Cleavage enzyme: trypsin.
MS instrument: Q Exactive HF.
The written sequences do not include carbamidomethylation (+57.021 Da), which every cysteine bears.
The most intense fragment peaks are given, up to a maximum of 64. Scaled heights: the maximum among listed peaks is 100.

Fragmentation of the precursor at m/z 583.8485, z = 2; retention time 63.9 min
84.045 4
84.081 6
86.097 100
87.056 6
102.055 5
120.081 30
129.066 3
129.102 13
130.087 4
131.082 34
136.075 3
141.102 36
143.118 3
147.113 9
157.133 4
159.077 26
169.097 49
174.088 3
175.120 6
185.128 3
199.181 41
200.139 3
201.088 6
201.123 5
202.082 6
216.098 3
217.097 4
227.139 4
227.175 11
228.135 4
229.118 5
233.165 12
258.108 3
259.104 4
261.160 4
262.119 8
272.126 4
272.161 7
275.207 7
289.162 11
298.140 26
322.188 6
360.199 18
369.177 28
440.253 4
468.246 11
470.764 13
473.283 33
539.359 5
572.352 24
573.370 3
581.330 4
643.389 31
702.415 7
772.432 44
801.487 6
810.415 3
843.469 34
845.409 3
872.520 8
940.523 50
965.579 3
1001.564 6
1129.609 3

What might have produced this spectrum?
LLPAEAVLAGGR
Probability correct: 99%

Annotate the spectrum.
* 84.05 = immonium E-H2O
* 86.10 = immonium L/I
* 102.06 = immonium E
* 129.07 = internal AG
* 141.10 = internal PA-CO
* 157.13 = internal LA-CO
* 169.10 = internal PA
* 175.12 = y1
* 185.13 = internal LA
* 199.18 = a2
* 201.09 = internal AE
* 227.18 = b2
* 272.13 = internal AEA
* 289.16 = y3
* 298.14 = internal PAE
* 360.20 = y4
* 369.18 = internal PAEA
* 468.25 = internal PAEAV
* 470.76 = y10^2
* 473.28 = y5
* 572.35 = y6
* 581.33 = internal PAEAVL
* 643.39 = y7
* 772.43 = y8
* 843.47 = y9
* 940.52 = y10